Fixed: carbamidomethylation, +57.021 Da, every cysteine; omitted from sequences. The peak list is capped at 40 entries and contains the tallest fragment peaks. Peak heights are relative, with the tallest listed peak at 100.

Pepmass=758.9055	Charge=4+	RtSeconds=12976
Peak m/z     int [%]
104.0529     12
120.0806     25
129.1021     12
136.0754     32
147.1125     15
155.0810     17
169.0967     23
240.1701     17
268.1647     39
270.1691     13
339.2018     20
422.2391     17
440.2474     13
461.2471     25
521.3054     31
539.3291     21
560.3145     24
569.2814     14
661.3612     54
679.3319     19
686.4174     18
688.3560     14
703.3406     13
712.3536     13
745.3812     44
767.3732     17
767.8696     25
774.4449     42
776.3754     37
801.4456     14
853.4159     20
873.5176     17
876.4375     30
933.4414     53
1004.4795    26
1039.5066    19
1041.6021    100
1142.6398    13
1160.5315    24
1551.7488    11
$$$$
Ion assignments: 461.2471: y4; 560.3145: y5; 661.3612: y6; 774.4449: y7; 873.5176: y8; 1041.6021: y10; 521.3054: y10^2+; 1142.6398: y11; 801.4456: y24^3+; 569.2814: b11^2+; 712.3536: b14^2+; 1551.7488: b15; 776.3754: b15^2+; 853.4159: b17^2+; 703.3406: b14-H2O^2+; 767.3732: b15-H2O^2+; 767.8696: b15-NH3^2+; 155.0810: PG internal; 169.0967: PA internal; 268.1647: PGL internal; 339.2018: PGLA internal; 440.2474: PGLAT internal; 120.0806: F immonium
Proposed sequence: FPSNSPVTHVAANTQPGLATPAVITVTANR at M+1 (confidence 0.90)
Modifications: none
Formula: C133H215N39O42
Calculated monoisotopic mass: 3030.5887 Da
Intensity explained: 61%
Bonds covered: 12 of 29
From protein: Lipopolysaccharide-responsive and beige-like anchor protein (LRBA, P50851)
Residues the ladder does not order: F1-P6, V7-A11, A12-T14, P16-G17, L18-A19, P21-A22, T27-R30

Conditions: Species of origin: Homo sapiens. Sample details: material: primary fallopian tube epithelial cells. Cleavage enzyme: trypsin. Fragmentation technique: HCD.